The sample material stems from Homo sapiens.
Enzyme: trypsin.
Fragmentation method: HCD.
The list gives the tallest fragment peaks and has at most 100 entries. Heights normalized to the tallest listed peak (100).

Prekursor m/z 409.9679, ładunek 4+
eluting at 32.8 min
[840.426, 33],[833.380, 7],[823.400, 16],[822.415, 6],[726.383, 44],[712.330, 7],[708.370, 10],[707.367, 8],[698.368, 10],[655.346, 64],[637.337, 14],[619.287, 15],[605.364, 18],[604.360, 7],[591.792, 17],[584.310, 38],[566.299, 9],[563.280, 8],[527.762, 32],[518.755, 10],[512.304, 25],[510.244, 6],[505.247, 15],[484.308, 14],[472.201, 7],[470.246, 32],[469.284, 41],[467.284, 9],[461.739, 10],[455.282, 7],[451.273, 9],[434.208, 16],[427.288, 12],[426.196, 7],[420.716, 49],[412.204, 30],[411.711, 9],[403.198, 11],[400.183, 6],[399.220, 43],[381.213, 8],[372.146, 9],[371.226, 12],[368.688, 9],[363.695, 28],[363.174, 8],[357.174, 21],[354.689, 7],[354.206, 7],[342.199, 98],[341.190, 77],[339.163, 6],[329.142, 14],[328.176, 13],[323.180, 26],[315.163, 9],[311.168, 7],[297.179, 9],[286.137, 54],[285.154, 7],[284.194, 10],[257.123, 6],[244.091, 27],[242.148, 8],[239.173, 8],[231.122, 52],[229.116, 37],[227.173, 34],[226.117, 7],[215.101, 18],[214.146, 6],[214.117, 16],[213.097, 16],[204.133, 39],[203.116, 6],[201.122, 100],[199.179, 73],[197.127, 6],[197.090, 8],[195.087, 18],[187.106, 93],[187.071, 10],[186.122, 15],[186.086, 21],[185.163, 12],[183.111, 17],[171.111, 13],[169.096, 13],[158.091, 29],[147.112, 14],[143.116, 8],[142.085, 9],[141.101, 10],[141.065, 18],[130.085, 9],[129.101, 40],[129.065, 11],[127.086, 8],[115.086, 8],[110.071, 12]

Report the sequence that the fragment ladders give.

In neutral form, the 4+ precursor at m/z 409.9679 has a mass of 1635.842 Da.

Take water plus a proton (19.018) as the start and read the y series from the C-terminus:
y1 147.112: +128.094 = K
y2 204.133: +57.021 = G
y3 341.190: +137.057 = H
y4 469.284: +128.094 = K
y5 584.310: +115.026 = D
y6 655.346: +71.036 = A
y7 726.383: +71.037 = A
y8 840.426: +114.043 = N
MH+ exceeds the last y ion by 796.42, corresponding to residues not identified by this step

The b series is read from the N-terminus and starts from a proton (1.007):
b2 227.173: +226.166 = perhaps L/I + L/I
b3 342.199: +115.026 = D
b4 455.282: +113.083 = L/I
b5 512.304: +57.022 = G
b ion 698.368: +186.064 = a gap (could be W, or A + D, or E + G, in either order)

Across the two ladders, b 698.368 to the complement of y 840.426: 99.06 = V

Together the steps give <gap 226.166>DLG<gap 186.064>VNAADKHGK, with each open stretch written as its mass. L stands for leucine or isoleucine, which have the same mass.

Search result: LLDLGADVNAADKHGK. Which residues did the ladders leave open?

Gap 226.166 -> LL (226.168)
Gap 186.064 -> AD (186.064)
Whole peptide: calculated 1635.858 Da, measured 1635.842.

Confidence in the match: very strong, 99%
Assigned peaks: 147.112 (y1), 204.133 (y2), 341.190 (y3), 469.284 (y4), 584.310 (y5), 655.346 (y6), 328.176 (y6(2+)), 726.383 (y7), 363.695 (y7(2+)), 840.426 (y8), 420.716 (y8(2+)), 470.246 (y9(2+)), 527.762 (y10(2+)), 563.280 (y11(2+)), 591.792 (y12(2+)), 227.173 (b2), 342.199 (b3), 455.282 (b4), 512.304 (b5), 698.368 (b7), 129.101 (y1-18), 130.085 (y1-17), 186.122 (y2-18), 187.106 (y2-17), 323.180 (y3-18), 451.273 (y4-18), 566.299 (y5-18), 637.337 (y6-18), 708.370 (y7-18), 354.689 (y7-18(2+)), 822.415 (y8-18), 823.400 (y8-17), 411.711 (y8-18(2+)), 412.204 (y8-17(2+)), 461.739 (y9-17(2+)), 518.755 (y10-18(2+)), 199.179 (a2), 427.288 (a4), 484.308 (a5), 129.065 (internal-GA), 143.116 (internal-LG-28), 158.091 (internal-NA-28), 171.111 (internal-LG), 186.086 (internal-NA), 187.071 (internal-AD), 195.087 (internal-HG), 201.122 (internal-LD-28), 214.117 (internal-VN), 215.101 (internal-DV), 229.116 (internal-LD), 242.148 (internal-LGA), 244.091 (internal-GAD), 257.123 (internal-NAA), 285.154 (internal-VNA), 286.137 (internal-DLG), 315.163 (internal-ADK), 329.142 (internal-DVN), 357.174 (internal-DLGA), 372.146 (internal-NAAD), 399.220 (internal-LDLG), 110.071 (H immonium)